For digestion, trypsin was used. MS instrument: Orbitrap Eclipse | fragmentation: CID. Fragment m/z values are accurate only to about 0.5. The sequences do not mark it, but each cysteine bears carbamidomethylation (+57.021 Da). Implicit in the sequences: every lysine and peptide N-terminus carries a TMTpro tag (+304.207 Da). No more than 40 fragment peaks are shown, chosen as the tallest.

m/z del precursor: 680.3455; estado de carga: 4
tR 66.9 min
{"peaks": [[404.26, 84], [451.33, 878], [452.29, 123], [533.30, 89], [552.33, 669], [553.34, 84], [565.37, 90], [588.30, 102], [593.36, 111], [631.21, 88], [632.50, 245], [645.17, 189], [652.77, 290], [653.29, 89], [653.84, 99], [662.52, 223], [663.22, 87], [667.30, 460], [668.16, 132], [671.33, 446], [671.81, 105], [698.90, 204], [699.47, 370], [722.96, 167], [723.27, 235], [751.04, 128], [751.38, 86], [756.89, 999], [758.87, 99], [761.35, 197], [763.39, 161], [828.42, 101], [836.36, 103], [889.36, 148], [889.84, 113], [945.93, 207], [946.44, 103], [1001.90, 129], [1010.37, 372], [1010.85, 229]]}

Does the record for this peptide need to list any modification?
None to report.

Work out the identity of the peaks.
m/z 451.33: y1
m/z 552.33: y2
m/z 699.47: y3
m/z 828.42: y4
m/z 836.36: y11^2+
m/z 404.26: b1
m/z 533.30: b2
m/z 632.50: b3
m/z 761.35: b4
m/z 652.77: b9^2+
m/z 889.36: b13^2+
m/z 945.93: b14^2+
m/z 1010.37: b15^2+
m/z 452.29: y1 iso1
m/z 553.34: y2 iso1

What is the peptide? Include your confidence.
  VEVEGNDQETEQDIEFTK (confidence 0.99)

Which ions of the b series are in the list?
b1, b2, b3, b4, b9, b13, b14 and b15.